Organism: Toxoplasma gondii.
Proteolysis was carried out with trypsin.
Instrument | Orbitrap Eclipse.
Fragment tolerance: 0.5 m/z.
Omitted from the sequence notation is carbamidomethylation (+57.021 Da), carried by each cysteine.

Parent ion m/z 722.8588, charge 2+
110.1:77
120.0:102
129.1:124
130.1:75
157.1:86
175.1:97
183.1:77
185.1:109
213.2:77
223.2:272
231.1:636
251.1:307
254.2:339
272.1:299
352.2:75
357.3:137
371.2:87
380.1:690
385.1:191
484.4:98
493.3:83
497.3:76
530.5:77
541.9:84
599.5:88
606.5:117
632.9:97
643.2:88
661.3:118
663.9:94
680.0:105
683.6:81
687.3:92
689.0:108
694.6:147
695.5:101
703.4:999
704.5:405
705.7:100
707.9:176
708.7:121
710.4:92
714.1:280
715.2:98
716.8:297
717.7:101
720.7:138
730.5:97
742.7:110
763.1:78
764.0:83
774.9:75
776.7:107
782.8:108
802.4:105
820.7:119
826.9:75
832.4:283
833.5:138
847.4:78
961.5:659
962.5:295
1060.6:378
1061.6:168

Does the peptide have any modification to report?
No.

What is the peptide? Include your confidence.
1) LSALVEEPPCSSR (confidence 99%)

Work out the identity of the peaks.
703.4  y6
961.5  y8
704.5  y6 13C
1060.6  y9
254.2  b3-18
272.1  b3
962.5  y8 13C
832.4  y7
714.1  parent-18^2
1061.6  y9 13C
833.5  y7 13C
357.3  a4
606.5  y5
484.4  b5
175.1  y1
157.1  y1-18
183.1  b2-18
352.2  y6^2

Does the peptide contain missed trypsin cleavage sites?
Missed cleavages: none.

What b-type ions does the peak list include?
b3 and b5.